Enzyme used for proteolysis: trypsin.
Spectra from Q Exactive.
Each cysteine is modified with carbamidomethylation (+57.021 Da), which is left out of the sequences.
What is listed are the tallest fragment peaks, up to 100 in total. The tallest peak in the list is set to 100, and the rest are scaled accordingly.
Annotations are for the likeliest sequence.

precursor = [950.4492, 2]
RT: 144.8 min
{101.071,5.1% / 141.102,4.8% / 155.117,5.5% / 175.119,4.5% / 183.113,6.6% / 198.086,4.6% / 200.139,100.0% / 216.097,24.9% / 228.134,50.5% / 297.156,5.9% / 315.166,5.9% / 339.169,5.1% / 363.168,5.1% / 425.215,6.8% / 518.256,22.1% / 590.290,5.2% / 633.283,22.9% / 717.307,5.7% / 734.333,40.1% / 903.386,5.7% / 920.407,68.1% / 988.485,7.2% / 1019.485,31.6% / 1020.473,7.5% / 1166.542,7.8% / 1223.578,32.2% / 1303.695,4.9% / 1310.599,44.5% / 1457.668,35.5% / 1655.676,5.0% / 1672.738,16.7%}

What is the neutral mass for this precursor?
1898.884 Da, from (m/z − 1.00728) × 2.

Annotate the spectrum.
imm. Q = 101.071, internal SQ-H2O = 198.086, a2 = 200.139, internal SQ = 216.097, b2 = 228.134, b3-H2O = 297.156, b3 = 315.166, internal SQF = 363.168, b4-H2O = 425.215, y4 = 518.256, b5 = 590.290, y5 = 633.283, y7-NH3 = 903.386, y7 = 920.407, y8 = 1019.485, y10 = 1223.578, y11 = 1310.599, y12 = 1457.668, y14 = 1672.738

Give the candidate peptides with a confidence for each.
1. NISQFSGFVWTDNQEK (secure, 99%)